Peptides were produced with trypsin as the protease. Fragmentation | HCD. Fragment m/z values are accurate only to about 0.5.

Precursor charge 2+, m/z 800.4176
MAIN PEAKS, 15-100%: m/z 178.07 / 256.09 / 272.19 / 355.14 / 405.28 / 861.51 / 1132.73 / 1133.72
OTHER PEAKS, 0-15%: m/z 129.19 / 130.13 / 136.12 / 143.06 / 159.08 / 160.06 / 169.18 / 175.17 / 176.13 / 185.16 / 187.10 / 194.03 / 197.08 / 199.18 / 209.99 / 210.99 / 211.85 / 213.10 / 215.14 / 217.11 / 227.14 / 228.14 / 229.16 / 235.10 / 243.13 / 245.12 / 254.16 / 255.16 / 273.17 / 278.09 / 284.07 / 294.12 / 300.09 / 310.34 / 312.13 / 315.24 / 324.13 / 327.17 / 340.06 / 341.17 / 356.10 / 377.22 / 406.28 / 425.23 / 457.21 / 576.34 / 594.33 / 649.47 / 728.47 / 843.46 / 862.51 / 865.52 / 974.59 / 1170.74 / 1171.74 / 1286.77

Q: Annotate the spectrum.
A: [(272.19, "y2+"), (256.09, "b2+"), (1132.73, "y10+"), (355.14, "b3+"), (1133.72, "y10+ 13C"), (175.17, "y1+"), (327.17, "a3+"), (728.47, "y6+"), (159.08, "b1+"), (865.52, "y7+"), (255.16, "y2-NH3+"), (594.33, "a6+"), (356.10, "b3+ 13C"), (254.16, "y2-H2O+"), (228.14, "a2+")]

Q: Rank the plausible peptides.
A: [Carbamyl]-DPVIPGIHPFPDPR (fairly confident, 90%)

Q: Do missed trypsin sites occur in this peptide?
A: None were missed.